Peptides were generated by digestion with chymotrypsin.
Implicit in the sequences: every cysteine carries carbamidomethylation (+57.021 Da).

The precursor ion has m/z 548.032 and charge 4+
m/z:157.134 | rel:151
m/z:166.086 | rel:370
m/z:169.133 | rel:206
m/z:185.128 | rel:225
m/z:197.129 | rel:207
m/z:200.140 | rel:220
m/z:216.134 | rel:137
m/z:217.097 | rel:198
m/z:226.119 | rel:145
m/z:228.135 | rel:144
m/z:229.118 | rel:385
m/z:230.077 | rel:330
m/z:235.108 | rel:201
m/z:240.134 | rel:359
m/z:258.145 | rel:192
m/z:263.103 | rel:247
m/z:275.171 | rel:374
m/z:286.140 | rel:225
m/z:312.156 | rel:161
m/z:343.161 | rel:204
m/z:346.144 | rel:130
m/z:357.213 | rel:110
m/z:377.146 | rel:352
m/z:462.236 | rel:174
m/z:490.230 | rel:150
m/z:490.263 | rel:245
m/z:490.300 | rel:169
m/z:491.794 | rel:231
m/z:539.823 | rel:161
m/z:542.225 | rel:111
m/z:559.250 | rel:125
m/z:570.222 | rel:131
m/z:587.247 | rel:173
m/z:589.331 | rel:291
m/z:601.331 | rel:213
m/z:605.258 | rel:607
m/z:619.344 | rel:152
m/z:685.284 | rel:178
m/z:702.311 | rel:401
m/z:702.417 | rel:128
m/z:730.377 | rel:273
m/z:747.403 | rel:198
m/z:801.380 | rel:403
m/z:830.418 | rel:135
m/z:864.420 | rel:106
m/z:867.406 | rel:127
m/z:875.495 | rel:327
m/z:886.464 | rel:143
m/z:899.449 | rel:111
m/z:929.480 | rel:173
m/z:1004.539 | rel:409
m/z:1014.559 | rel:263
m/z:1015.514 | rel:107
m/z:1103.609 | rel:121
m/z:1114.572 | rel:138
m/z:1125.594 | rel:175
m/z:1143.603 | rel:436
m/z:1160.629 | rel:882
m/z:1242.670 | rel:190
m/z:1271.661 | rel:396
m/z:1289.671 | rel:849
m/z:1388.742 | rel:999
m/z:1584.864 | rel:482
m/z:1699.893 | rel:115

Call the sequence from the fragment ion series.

From precursor m/z 548.032 and charge 4+, the neutral mass comes to 2188.099 Da.

The y series goes from the C-terminus, and its starting value is water plus a proton (19.018):
y2 275.171: +256.153 = perhaps K + Q (order unknown)
y4 490.300: +215.129 = perhaps K + S (order unknown)
y5 619.344: +129.044 = E
y6 747.403: +128.059 = Q
y7 875.495: +128.092 = K
y8 1004.539: +129.044 = E
y9 1103.609: +99.070 = V
y10 1160.629: +57.020 = G
y11 1289.671: +129.042 = E
y12 1388.742: +99.071 = V
y14 1584.864: +196.122 = perhaps P + V (order unknown)
y15 1699.893: +115.029 = D
Last y ion to whole peptide (MH+): 489.21 = a gap that this step does not resolve

Stepping through the b ions from the N-terminus, beginning from a proton (1.007):
b2 263.103: +262.096 = perhaps D + F, or M + M (order unknown)
b3 377.146: +114.043 = N
b4 490.230: +113.084 = L/I
b5 605.258: +115.028 = D
b6 702.311: +97.053 = P
b7 801.380: +99.069 = V

The steps fix (262.096 Da)NLDPVVEGVEKQE(215.129 Da)(256.153 Da), where a mass stands for residues that they leave open. Each L may be isoleucine.

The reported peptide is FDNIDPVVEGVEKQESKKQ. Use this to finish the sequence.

- FD: calculated 262.095, observed 262.096
- SK: calculated 215.127, observed 215.129
- KQ: calculated 256.154, observed 256.153
Total: 2188.101 Da calculated, 2188.099 Da from the precursor.

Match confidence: 0.99
Identified fragments: 169.133 = PV-CO internal; 197.129 = PV internal; 200.140 = NI-CO internal; 216.134 = SK internal; 228.135 = NI internal; 229.118 = ID internal; 230.077 = DN internal; 235.108 = a2; 258.145 = y2-NH3; 263.103 = b2; 275.171 = y2; 286.140 = VEG internal; 312.156 = DPV internal; 343.161 = DNI internal; 357.213 = VEK internal; 377.146 = b3; 462.236 = a4; 490.230 = b4; 490.300 = y4; 587.247 = b5-H2O; 601.331 = y5-H2O; 605.258 = b5; 619.344 = y5; 685.284 = b6-NH3; 702.311 = b6; 730.377 = y6-NH3; 747.403 = y6; 801.380 = b7; 875.495 = y7; 1004.539 = y8; 1103.609 = y9; 1143.603 = y10-NH3; 1160.629 = y10; 1271.661 = y11-H2O; 1289.671 = y11; 1388.742 = y12; 1584.864 = y14; 1699.893 = y15